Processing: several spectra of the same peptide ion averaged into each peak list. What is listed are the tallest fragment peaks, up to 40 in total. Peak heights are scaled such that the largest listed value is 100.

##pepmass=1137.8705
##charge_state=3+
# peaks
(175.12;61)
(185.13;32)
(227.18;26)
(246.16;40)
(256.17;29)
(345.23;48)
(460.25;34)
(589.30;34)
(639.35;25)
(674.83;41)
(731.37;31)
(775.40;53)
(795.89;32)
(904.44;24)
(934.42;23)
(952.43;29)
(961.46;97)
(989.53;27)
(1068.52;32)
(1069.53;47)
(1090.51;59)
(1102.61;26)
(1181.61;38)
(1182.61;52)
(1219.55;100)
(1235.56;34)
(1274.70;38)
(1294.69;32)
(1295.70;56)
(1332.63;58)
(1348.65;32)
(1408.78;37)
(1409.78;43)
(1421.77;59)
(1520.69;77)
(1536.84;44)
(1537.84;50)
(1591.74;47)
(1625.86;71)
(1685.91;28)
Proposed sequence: IAAYDTSETPWLLEMVAGMIEEGESVEDVAR
ID confidence: 99%
Could also be: none close
PTMs: none
Calculated mass: 3410.5898 Da
Share of listed intensity explained: 55%
Species: Escherichia coli
Stretches of unproven order: I1-A2, Y4-T9, P10-W11, L13-V16, G18-M19, S25-V26
What each peak is:
y1 175.12
y2 246.16
y3 345.23
y4 460.25
y5 589.30
y7 775.40
y8 904.44
y9 961.46
y10 1090.51
y11 1219.55
y12 1332.63
y14 1520.69
y15 1591.74
b2 185.13
b3 256.17
b9 952.43
b11 1235.56
b12 1348.65
b9-18 934.42
int. LL 227.18
int. PWLLE 639.35

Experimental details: In terms of species, the sample is from Escherichia coli. Fragmentation mode: HCD.